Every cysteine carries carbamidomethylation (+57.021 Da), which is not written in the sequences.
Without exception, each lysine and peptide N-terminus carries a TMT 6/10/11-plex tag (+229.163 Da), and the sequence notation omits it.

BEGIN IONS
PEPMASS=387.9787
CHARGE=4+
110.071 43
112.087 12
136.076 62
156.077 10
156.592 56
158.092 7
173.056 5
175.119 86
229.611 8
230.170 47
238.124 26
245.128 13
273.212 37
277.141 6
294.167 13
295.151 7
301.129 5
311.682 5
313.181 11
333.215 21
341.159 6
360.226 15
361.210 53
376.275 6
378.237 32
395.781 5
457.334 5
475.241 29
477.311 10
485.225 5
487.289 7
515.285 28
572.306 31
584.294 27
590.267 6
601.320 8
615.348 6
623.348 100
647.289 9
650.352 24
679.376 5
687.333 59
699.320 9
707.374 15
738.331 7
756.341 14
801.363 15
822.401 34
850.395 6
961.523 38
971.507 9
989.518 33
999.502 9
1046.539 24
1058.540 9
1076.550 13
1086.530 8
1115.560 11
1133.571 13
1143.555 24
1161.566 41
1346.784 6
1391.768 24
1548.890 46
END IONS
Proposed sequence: MLREEKER - 90%
Mods: only the fixed ones; Chemical formula: C60[13C]8H119N17[15N]2O19S; Precursor mass error: -0.2 ppm; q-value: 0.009; Protein: Nucleoprotein TPR (TPR, P12270); Protein's organism: Homo sapiens; Measured neutral mass: 1547.886 Da
Annotation:
y1 175.119
b1 361.210
y1-NH3 158.092
b7-NH3^2 679.376
a1 333.215
prec 1548.890
R-NH3 immonium 112.087
cleaved tag 230.170

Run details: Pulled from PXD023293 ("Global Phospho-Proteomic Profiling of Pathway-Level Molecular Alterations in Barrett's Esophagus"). The sample is from Homo sapiens. Experimental condition: material: esophageal biopsy; multiplexed: Barrett's esophagus, paired adjacent normal and non-Barrett's control biopsies. Peptides were generated by digestion with trypsin. The instrument was Q Exactive HF-X. Fragments with a clear isotope pattern were recalculated as singly charged ions.